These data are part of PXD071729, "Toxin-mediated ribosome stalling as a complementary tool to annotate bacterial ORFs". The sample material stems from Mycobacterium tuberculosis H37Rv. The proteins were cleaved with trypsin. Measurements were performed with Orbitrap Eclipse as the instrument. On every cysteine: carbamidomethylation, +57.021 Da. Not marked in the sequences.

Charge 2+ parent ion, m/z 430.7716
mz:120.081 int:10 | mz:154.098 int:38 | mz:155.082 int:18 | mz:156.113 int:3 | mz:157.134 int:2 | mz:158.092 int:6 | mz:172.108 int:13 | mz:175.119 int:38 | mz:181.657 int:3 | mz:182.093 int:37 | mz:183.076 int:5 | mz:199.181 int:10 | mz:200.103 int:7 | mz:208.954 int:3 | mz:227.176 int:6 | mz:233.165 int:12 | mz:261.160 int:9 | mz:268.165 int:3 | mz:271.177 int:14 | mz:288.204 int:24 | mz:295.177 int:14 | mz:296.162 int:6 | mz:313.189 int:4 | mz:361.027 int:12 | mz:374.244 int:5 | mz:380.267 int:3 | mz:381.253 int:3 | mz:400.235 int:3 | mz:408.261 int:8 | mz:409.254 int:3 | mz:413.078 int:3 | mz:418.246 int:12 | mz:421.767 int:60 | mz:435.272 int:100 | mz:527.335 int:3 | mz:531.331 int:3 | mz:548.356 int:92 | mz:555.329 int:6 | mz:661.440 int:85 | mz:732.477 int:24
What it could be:
* QALLFLR | firm, 99%
Formula: C41H69N11O9 | Calculated monoisotopic mass: 859.5280 Da | Precursor error: +0.8 ppm | From protein: NAD-specific glutamate dehydrogenase (gdh, O53203) | Protein's organism: Mycobacterium tuberculosis | Neutral mass: 859.529 Da | Residues whose order the peaks leave open: none
Annotation:
mz:120.081 int:10 <imm. F> | mz:154.098 int:38 <unknown> | mz:155.082 int:18 <unknown> | mz:156.113 int:3 <unknown> | mz:157.134 int:2 <unknown> | mz:158.092 int:6 <y1-NH3> | mz:172.108 int:13 <a2> | mz:175.119 int:38 <y1> | mz:181.657 int:3 <unknown> | mz:182.093 int:37 <b2-H2O> | mz:183.076 int:5 <b2-NH3> | mz:199.181 int:10 <LL-CO internal> | mz:200.103 int:7 <b2> | mz:208.954 int:3 <unknown> | mz:227.176 int:6 <LL internal> | mz:233.165 int:12 <LF-CO internal> | mz:261.160 int:9 <LF internal> | mz:268.165 int:3 <unknown> | mz:271.177 int:14 <y2-NH3> | mz:288.204 int:24 <y2> | mz:295.177 int:14 <b3-H2O> | mz:296.162 int:6 <b3-NH3> | mz:313.189 int:4 <b3> | mz:361.027 int:12 <unknown> | mz:374.244 int:5 <LLF internal> | mz:380.267 int:3 <unknown> | mz:381.253 int:3 <unknown> | mz:400.235 int:3 <unknown> | mz:408.261 int:8 <b4-H2O> | mz:409.254 int:3 <unknown> | mz:413.078 int:3 <unknown> | mz:418.246 int:12 <y3-NH3> | mz:421.767 int:60 <prec-H2O++> | mz:435.272 int:100 <y3> | mz:527.335 int:3 <unknown> | mz:531.331 int:3 <y4-NH3> | mz:548.356 int:92 <y4> | mz:555.329 int:6 <b5-H2O> | mz:661.440 int:85 <y5> | mz:732.477 int:24 <y6>